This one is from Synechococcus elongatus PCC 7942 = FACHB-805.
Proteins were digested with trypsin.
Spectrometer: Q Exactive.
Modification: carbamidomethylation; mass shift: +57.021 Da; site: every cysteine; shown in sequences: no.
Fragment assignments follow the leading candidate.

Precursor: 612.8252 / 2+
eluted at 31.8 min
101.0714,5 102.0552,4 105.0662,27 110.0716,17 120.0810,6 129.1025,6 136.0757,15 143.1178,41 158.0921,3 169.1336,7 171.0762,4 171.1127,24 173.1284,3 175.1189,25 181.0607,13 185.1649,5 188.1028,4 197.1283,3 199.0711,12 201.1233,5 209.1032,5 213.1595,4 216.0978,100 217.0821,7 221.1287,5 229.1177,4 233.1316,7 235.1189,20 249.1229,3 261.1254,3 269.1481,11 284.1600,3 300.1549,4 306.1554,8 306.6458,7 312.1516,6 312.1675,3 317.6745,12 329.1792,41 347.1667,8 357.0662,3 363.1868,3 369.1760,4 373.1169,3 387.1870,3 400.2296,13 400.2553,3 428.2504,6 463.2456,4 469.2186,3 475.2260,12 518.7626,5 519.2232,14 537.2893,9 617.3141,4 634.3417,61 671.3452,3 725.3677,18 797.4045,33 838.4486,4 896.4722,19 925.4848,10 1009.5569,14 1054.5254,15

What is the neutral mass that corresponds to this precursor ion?
The calculation (m/z − 1.00728) × 2 returns 1223.636 Da.

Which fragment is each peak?
mz,ion
216.10,b2
634.34,y6
329.18,b3
797.40,y7
175.12,y1
235.12,PH internal
110.07,Imm-H
136.08,Imm-Y
1009.56,y9
400.23,y4
199.07,b2-17
317.67,y6^2+
269.15,y5^2+
537.29,y5
306.16,PHA internal
428.25,b4
312.15,b3-17
185.16,LV-28 internal
209.10,HA internal
101.07,Imm-Q
213.16,LV internal
617.31,y6-17
188.10,a2
312.17,y3-17
400.26,a4
469.22,YPHA internal
158.09,y1-17
671.35,b6-17
261.13,YP internal

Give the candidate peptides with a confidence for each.
SQLVYPHAPGR (prob. 90%)